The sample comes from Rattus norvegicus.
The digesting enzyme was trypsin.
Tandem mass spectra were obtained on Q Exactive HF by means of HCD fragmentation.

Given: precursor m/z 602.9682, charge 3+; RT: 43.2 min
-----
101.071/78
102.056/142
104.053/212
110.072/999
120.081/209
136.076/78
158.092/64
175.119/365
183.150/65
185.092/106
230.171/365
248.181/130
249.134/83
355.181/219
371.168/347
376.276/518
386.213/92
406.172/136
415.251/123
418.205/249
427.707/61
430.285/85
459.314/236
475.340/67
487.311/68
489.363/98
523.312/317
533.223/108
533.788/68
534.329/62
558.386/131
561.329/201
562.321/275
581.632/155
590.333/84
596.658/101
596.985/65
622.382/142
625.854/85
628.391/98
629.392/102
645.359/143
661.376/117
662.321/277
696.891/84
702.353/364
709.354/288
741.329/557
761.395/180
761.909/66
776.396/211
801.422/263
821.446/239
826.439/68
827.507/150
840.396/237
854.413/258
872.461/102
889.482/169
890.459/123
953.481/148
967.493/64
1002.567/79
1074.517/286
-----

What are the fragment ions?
[(110.072, "imm(H)"), (741.329, "y6"), (175.119, "y1"), (230.171, "whole tag"), (371.168, "y6++"), (709.354, "b4"), (562.321, "b3"), (854.413, "y7"), (418.205, "y3"), (840.396, "b5"), (104.053, "imm(M)"), (776.396, "b5-CH4SO"), (120.081, "imm(F)"), (889.482, "b6-CH4SO"), (581.632, "precursor-CH4SO+++"), (953.481, "b6"), (645.359, "b4-CH4SO"), (415.251, "b2"), (1002.567, "b7-CH4SO"), (101.071, "imm(Q)"), (967.493, "y8"), (158.092, "y1-NH3"), (534.329, "a3"), (427.707, "y7++")]

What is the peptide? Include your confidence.
[TMT6plex]-NAFM[Oxidation]MLIHADQDR, 0.99
Further peaks fit a co-eluting peptide: [TMT6plex]-VEEDVASDLVM[Oxidation]K[TMT6plex] (3+), giving y1 376.276, y2 523.312, y3 622.382, b4 702.353, b5 801.422, b6 872.461, b8 1074.517